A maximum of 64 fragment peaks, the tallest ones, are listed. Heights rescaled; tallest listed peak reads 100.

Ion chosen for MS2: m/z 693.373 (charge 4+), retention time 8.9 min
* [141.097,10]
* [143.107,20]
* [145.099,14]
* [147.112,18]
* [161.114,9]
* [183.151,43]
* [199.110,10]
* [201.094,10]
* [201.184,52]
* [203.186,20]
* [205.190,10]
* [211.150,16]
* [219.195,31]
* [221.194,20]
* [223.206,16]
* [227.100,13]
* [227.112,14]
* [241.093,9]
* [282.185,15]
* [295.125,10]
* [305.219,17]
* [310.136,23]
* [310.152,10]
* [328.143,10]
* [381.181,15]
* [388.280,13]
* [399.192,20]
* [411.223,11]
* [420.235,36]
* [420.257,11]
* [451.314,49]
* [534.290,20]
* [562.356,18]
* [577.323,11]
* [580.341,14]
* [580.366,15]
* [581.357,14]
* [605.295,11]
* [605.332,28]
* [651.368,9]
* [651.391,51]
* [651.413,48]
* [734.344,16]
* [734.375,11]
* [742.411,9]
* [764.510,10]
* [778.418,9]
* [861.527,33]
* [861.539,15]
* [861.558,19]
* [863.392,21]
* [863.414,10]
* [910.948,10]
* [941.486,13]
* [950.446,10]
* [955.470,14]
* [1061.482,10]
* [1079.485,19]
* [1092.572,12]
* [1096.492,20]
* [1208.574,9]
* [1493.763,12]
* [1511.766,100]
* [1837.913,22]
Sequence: (+304.21)-DGGAEESEK(+304.21)PETAPIAEK(+304.21) 99%
PTMs: an iTRAQ 8-plex tag on the N-terminus, an iTRAQ 8-plex tag on K9 and an iTRAQ 8-plex tag on K18
Calculated mass: 2769.4800 Da
Intensity explained: 40%
Bond coverage: 12 of 17
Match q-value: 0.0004
Protein: MBD domain-containing protein (Ahy_B01g055378, A0A445AW10)
Taxon: Arachis hypogaea
Neutral mass: 2769.463 Da
Order not fixed by the main ion series: P10-A13, P14-I15
Ion assignments:
451.314: y(1)
580.366: y(2)
651.391: y(3)
861.539: y(5)
420.235: b(1)
534.290: b(3)
605.332: b(4)
734.375: b(5)
863.414: b(6)
950.446: b(7)
1079.485: b(8)
1511.766: b(9)
955.470: b(13)++
562.356: y(2)-H2O
1061.482: b(8)-H2O
1493.763: b(9)-H2O
910.948: b(12)-H2O++
577.323: a(4)
282.185: internal API
399.192: internal PETA
411.223: internal PIAE

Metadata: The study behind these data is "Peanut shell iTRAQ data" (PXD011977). The sample comes from Arachis hypogaea. Sample conditions: run type: fraction series; material: shell; extract: high-pH reversed-phase peptide fraction; itraq channels: mixed treatment conditions. Enzyme: trypsin. Spectra were acquired on TripleTOF 5600.